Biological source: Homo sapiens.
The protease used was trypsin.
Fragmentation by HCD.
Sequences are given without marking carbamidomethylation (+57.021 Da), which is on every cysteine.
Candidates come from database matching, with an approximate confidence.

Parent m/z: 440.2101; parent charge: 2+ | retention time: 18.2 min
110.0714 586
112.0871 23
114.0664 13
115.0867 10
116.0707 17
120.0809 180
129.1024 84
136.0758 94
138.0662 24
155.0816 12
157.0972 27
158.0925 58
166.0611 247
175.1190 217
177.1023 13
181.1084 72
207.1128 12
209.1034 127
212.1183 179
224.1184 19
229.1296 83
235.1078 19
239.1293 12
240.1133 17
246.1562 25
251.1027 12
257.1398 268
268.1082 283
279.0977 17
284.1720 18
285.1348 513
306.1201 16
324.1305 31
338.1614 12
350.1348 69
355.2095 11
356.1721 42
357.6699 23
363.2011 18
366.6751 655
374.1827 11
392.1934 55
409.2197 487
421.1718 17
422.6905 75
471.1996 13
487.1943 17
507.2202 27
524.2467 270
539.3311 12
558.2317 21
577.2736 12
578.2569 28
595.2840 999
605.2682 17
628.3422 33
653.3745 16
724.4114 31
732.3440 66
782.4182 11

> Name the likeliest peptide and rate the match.
#1 FHADYAR | 0.99

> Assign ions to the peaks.
110.07: imm. H
112.09: imm. R-NH3
120.08: imm. F
136.08: imm. Y
158.09: y1-NH3
175.12: y1
181.11: internal-HA-CO
207.11: internal-YA-CO
209.10: internal-HA
229.13: y2-NH3
235.11: internal-YA
246.16: y2
251.10: internal-DY-CO
257.14: a2
279.10: internal-DY
285.13: b2
324.13: internal-HAD
338.16: b3-H2O
350.13: internal-ADY
356.17: b3
357.67: y6-H2O 2+
366.68: y6 2+
392.19: y3-NH3
409.22: y3
421.17: internal-ADYA
471.20: b4
487.19: internal-HADY
507.22: y4-NH3
524.25: y4
577.27: y5-H2O
578.26: y5-NH3
595.28: y5
732.34: y6

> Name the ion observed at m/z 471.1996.
Peak m/z 471.1996 -> b4: the first 4 residues (FHAD), charge 1+.

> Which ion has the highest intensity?
m/z 595.2840, ion y5, the last 5 residues (ADYAR), charge 1+.

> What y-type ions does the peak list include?
y1, y2, y3, y4, y5 and y6.